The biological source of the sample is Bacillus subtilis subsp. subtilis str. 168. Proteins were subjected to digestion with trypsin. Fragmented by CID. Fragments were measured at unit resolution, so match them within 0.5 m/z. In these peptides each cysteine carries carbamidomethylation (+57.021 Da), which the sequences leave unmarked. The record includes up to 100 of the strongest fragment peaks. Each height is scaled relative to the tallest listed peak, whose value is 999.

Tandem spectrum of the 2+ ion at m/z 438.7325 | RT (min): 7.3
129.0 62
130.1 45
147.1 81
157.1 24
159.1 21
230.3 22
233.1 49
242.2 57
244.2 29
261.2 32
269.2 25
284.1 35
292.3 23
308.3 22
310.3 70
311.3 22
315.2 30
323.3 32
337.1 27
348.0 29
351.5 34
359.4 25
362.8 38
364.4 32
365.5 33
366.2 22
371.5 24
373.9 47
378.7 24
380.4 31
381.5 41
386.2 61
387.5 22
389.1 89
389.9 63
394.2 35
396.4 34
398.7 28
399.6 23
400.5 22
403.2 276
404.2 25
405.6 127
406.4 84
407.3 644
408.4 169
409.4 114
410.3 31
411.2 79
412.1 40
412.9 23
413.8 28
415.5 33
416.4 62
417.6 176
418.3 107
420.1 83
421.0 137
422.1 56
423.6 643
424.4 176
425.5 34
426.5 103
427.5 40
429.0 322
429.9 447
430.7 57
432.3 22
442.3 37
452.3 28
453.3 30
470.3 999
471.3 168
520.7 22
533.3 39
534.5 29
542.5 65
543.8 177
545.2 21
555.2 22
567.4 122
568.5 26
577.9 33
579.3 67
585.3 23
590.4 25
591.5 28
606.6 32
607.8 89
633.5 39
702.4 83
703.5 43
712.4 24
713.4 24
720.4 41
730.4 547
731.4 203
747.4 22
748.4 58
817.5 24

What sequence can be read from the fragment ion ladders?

With m/z 438.7325 and charge 2+, the precursor has a neutral mass of 875.450 Da.

y ladder (C-terminus first), start = water + proton (19.018):
y1 147.1: +128.1 = K/Q
y2 310.3: +163.2 = Y
y3 407.3: +97.0 = P
y(n) 720.4: +313.1 = an unread stretch
Remainder from the last y ion to MH+: 156.1 = R

Starting from a proton (1.007), the b series reads from the N-terminus:
b2 244.2: +243.2 = a gap (could be D + K/Q, or E + N, or G + W, or R + S, in either order)
b4 470.3: +226.1 = a gap (could be E + P, or L/I + L/I, in either order)
b5 567.4: +97.1 = P
b6 730.4: +163.0 = Y
Whole peptide (MH+, less water) minus the last b ion: 128.0 = K/Q

Given the precursor mass, the b ion at 244.2 and the y ion at 720.4 break bonds that are 87.1 apart: S

Together the steps give RS[226.1]PY(K/Q), with each open stretch written as its mass.

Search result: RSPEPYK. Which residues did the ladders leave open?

226.1 = PE (calculated 226.095)
The peptide's calculated mass is 875.450 Da.

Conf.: 95%
Explained peaks: y1 147.1, b2 244.2, y2 310.3, y3 407.3, y3 13C 408.4, precursor-H2O 2+ 429.9, b4-H2O 452.3, b4-NH3 453.3, b4 470.3, b4 13C 471.3, b5 567.4, b5 13C 568.5, y6-H2O or a6 702.4, b6-H2O 712.4, y6 720.4, b6 730.4, b6 13C 731.4